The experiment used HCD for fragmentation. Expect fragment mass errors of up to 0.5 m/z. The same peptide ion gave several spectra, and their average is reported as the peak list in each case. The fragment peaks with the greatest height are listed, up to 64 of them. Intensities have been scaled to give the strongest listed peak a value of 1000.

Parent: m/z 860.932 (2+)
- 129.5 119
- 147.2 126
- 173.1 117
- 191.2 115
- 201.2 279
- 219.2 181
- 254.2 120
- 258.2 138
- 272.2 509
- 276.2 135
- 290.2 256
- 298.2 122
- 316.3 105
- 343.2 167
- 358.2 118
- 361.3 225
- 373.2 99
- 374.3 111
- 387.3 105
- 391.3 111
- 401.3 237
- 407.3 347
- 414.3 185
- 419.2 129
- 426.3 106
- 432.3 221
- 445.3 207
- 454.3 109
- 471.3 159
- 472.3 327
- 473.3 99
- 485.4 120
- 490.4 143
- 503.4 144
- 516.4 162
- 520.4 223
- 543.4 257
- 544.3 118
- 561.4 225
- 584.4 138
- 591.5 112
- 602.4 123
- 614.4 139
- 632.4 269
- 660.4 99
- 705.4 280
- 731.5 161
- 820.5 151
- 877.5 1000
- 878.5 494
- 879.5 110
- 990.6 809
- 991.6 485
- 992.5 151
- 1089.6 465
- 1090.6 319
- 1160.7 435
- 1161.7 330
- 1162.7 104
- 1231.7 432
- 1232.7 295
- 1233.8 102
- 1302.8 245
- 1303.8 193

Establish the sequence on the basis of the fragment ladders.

The precursor appears at m/z 860.932 with charge 2+; its neutral mass is 1719.849 Da.

y series, read from the C-terminus, beginning at water plus a proton (19.018):
y1 147.2: +128.2 = K/Q
y2 276.2: +129.0 = E
y3 407.3: +131.1 = M
y4 520.4: +113.1 = L/I
y5 591.5: +71.1 = A
y6 705.4: +113.9 = N
y7 820.5: +115.1 = D
y8 877.5: +57.0 = G
y9 990.6: +113.1 = L/I
y10 1089.6: +99.0 = V
y11 1160.7: +71.1 = A
y12 1231.7: +71.0 = A
y13 1302.8: +71.1 = A
What remains between the final y ion and the whole peptide (MH+)? 418.1 = a gap, not read here

b series, read from the N-terminus, beginning at a proton (1.007):
b2 201.2: +200.2 = a gap (could be A + E, or C + P, or L/I + S, or T + V, in either order)
b3 272.2: +71.0 = A
b4 419.2: +147.0 = F
b5 490.4: +71.2 = A
b6 561.4: +71.0 = A
b7 632.4: +71.0 = A
b8 731.5: +99.1 = V

Combined: (200.2 Da)AFAAAVLGDNALME(K/Q). These steps give only the mass of each gap. Each L may be isoleucine.

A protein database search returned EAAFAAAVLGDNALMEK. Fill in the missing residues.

200.2 Da is EA, whose residues add up to 200.080.
Total: 1719.850 Da calculated, 1719.849 Da from the precursor.

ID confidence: 0.99
Assigned peaks: 147.2: y(1) | 173.1: a(2) | 201.2: b(2) | 254.2: b(3)-H2O | 258.2: y(2)-H2O | 272.2: b(3) | 276.2: y(2) | 391.3: a(4) | 401.3: b(4)-H2O | 407.3: y(3) | 419.2: b(4) | 472.3: b(5)-H2O | 473.3: b(5)-H2O iso1 | 490.4: b(5) | 503.4: y(4)-NH3 | 520.4: y(4) | 543.4: b(6)-H2O | 544.3: b(6)-H2O iso1 | 561.4: b(6) | 591.5: y(5) | 614.4: b(7)-H2O | 632.4: b(7) | 705.4: y(6) | 731.5: b(8) | 820.5: y(7) | 877.5: y(8) | 878.5: y(8) iso1 | 990.6: y(9) | 991.6: y(9) iso1 | 1089.6: y(10) | 1090.6: y(10) iso1 | 1160.7: y(11) | 1161.7: y(11) iso1 | 1231.7: y(12) | 1232.7: y(12) iso1 | 1302.8: y(13) | 1303.8: y(13) iso1